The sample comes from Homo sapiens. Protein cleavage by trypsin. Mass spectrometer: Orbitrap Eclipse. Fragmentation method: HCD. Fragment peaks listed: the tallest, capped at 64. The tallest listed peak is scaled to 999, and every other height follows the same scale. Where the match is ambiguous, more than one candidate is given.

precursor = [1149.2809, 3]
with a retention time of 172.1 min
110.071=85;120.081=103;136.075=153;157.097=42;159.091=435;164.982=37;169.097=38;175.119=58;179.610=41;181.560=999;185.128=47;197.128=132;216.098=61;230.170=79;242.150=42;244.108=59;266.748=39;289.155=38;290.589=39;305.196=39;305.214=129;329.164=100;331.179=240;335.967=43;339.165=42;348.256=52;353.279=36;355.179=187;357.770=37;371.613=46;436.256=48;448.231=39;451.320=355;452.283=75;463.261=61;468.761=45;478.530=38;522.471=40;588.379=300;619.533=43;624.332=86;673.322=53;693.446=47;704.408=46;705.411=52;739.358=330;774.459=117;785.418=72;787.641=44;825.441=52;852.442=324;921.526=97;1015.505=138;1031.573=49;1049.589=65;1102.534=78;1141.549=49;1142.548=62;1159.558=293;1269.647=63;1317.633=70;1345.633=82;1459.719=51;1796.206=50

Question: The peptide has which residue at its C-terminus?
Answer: Lysine, K.

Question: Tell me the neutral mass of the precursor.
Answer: It comes to 3444.821 Da, via (m/z − 1.00728) × 3.

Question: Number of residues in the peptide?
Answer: It contains 25 residues.

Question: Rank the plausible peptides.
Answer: [TMTpro]-FGDDLYSGWLAAALGTNLQVQFWHK[TMTpro]
Chance of being right: 99%
Other possibilities: none

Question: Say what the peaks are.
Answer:
immonium H: 110.07
immonium F: 120.08
immonium Y: 136.08
immonium W: 159.09
int. LA: 185.13
int. TN: 216.10
int. LQ: 242.15
int. GW: 244.11
cleaved tag: 305.21
y1: 451.32
b1: 452.28
y2: 588.38
b3: 624.33
b4: 739.36
y3: 774.46
b5: 852.44
y4: 921.53
b6: 1015.51
y5: 1049.59
b7: 1102.53
b8-H2O: 1141.55
b8-H2O isotope: 1142.55
b8: 1159.56
b9: 1345.63

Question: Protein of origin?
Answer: Deoxyribonuclease-2-alpha (DNASE2, O00115), residues 234 to 258.

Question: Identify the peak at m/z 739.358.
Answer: The annotation at m/z 739.358 is b4, which stands for the first 4 residues (FGDD), charge 1+.

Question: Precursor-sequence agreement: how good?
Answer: The computed m/z is 1149.2778; the error is therefore +2.7 ppm.